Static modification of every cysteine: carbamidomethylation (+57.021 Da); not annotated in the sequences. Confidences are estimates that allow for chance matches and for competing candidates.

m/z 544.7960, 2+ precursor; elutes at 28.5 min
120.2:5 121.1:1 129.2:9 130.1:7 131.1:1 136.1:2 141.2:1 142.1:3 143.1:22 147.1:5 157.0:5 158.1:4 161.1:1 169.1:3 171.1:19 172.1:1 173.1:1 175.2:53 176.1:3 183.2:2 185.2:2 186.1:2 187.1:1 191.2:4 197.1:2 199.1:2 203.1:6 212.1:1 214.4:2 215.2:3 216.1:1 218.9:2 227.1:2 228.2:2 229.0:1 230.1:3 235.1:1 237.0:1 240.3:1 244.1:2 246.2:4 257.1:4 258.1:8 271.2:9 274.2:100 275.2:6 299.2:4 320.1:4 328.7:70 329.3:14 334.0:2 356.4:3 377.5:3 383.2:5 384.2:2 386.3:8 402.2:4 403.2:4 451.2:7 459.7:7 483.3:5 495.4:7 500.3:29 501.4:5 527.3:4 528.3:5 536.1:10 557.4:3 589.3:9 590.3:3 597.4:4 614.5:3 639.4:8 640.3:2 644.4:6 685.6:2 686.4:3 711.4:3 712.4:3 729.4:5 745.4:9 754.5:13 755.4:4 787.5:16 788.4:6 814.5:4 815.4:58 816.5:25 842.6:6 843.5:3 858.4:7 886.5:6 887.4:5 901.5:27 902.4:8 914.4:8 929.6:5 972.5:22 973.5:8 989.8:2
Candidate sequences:
1) VAFDRPEVR, 0.99
Chemical formula: C48H77N15O14 | Calculated monoisotopic mass: 1087.5774 Da | Precursor mass error: +0.0 ppm | Explained intensity: 65% | Backbone bonds with an ion: 6 of 8 | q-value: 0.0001 | Protein: 1,4-dihydroxy-2-naphthoyl-CoA synthase (menB, A0QRD3) | Residues: 45-53 | Measured neutral mass: 1087.577 Da | Stretches of unproven order: V1-A2, F3-D4
Interpreted peaks: 120.2 -> Imm-F; 143.1 -> a2; 171.1 -> b2; 175.2 -> y1; 257.1 -> y2-NH3; 274.2 -> y2; 328.7 -> y5^2; 403.2 -> y3; 483.3 -> y4-NH3; 500.3 -> y4; 501.4 -> y4 isotope; 536.1 -> p-H2O^2; 589.3 -> b5; 590.3 -> b5 isotope; 639.4 -> y5-NH3; 640.3 -> y5-NH3 isotope; 686.4 -> b6; 754.5 -> y6-NH3; 755.4 -> y6-NH3 isotope; 815.4 -> b7; 816.5 -> b7 isotope; 886.5 -> a8; 901.5 -> y7-NH3; 902.4 -> y7-NH3 isotope; 914.4 -> b8; 972.5 -> y8-NH3; 973.5 -> y8-NH3 isotope

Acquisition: Sampled organism(s): Mycolicibacterium smegmatis. Experimental condition: material: whole cells; medium: Middlebrook 7H9; time: mid-exponential phase (OD600 0.8); genotype: wild type. The proteins were cleaved with trypsin. Instrument used: Orbitrap Fusion. Fragment tolerance: 0.5 m/z.